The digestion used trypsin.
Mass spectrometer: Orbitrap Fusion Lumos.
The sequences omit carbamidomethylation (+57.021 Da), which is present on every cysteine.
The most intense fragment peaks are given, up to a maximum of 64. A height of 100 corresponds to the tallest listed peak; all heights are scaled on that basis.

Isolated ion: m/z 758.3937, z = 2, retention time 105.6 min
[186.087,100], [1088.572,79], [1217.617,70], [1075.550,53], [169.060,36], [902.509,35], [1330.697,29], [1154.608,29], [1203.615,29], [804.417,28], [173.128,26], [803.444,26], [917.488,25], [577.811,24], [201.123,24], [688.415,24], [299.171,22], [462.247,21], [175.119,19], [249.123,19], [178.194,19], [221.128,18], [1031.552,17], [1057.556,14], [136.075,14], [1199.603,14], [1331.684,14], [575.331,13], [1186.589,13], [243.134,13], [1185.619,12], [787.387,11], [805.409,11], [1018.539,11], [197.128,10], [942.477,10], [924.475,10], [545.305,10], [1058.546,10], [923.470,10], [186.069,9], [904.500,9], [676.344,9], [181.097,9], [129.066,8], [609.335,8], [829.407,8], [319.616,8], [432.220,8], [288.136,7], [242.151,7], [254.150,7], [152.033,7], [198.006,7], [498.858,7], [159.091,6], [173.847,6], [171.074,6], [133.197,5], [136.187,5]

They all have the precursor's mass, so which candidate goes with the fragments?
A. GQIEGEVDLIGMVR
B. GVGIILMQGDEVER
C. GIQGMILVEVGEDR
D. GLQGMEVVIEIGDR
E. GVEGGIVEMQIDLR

A, GQIEGEVDLIGMVR. b and y ions matched in the spectrum: 12 for A, 1 for B, 3 for C, 3 for D and 1 for E.

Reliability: 0.99
Ion assignments: {"b2-NH3": 169.060, "y1": 175.119, "b2": 186.087, "internal-QI": 242.151, "internal-IE": 243.134, "internal-GMV": 288.136, "b3": 299.171, "y4": 462.247, "y5": 575.331, "y6": 688.415, "y7": 803.444, "y8": 902.509, "y9": 1031.552, "y10": 1088.572, "y11-H2O": 1199.603, "y11": 1217.617, "y12": 1330.697}
Apparently also in the isolation window: SLLQGTIQMIQER (2+, m/z 758.91): b2 201.123, y3 432.220, y4 545.305, y5 676.344, y7 917.488, y9 1075.550, y10 1203.615